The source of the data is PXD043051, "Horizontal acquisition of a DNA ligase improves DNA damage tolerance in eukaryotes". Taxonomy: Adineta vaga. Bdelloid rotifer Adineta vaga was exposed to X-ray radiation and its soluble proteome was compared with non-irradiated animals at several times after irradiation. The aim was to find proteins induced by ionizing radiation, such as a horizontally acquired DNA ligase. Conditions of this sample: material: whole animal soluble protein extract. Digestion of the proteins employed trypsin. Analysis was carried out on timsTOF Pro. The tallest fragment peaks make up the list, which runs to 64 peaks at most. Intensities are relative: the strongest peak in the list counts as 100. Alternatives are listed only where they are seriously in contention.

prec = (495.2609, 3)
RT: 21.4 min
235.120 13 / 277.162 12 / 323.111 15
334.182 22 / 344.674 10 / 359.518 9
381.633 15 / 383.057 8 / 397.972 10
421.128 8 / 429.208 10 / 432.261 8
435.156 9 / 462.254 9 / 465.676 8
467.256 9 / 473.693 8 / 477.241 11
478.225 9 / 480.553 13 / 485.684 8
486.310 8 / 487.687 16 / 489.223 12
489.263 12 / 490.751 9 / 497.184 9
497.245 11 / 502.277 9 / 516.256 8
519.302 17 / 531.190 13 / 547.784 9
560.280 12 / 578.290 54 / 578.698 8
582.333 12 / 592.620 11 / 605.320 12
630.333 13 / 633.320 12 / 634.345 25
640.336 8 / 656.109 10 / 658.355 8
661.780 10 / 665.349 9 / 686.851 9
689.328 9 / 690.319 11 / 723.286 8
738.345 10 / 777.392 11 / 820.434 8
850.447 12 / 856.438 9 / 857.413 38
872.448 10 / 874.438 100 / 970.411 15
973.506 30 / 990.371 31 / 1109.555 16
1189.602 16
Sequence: LYPHVPAQTSNTR 0.99
Modifications: none
Formula: C65H102N20O20
Monoisotopic mass: 1482.7579 Da
Error: +2.0 ppm
Matched intensity: 37%
Backbone bonds with an ion: 6 of 12
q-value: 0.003
Annotation: 344.674 y6-H2O^2; 429.208 y8-NH3^2; 477.241 y4; 502.277 int PHVPA; 547.784 b10^2; 560.280 y5-H2O; 578.290 y5; 630.333 int PHVPAQ; 689.328 y6-NH3; 777.392 y7; 857.413 y8-NH3; 874.438 y8; 973.506 y9; 1189.602 y11-H2O